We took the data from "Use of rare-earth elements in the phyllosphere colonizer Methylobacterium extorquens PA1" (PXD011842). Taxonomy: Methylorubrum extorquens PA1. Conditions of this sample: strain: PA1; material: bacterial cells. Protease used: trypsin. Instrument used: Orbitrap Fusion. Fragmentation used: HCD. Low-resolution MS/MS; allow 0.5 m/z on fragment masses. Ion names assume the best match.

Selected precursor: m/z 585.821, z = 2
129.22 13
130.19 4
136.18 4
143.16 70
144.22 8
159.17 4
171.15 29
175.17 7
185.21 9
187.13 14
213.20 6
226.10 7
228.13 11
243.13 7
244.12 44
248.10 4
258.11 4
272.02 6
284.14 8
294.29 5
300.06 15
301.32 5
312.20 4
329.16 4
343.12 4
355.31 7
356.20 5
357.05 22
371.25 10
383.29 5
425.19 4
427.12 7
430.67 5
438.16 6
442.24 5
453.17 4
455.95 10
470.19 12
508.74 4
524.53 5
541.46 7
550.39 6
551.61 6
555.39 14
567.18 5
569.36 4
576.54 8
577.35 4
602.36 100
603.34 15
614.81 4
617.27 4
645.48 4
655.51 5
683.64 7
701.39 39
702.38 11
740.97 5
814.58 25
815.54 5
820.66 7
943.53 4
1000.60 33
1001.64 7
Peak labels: {"248.10": "y2", "602.36": "y6", "701.39": "y7", "814.58": "y8", "943.53": "y9", "1000.60": "y10", "550.39": "y11++", "171.15": "b2", "228.13": "b3", "357.05": "b4", "470.19": "b5", "569.36": "b6", "129.22": "y1-H2O", "143.16": "a2", "329.16": "a4", "442.24": "a5", "603.34": "y6 isotope", "702.38": "y7 isotope", "815.54": "y8 isotope", "1001.64": "y10 isotope"}
Best hit: AVGEIVPADATK
Confidence in the match: confident
Alternatives: none found
Molecular formula: C51H87N13O18; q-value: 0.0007; Neutral mass: 1169.627 Da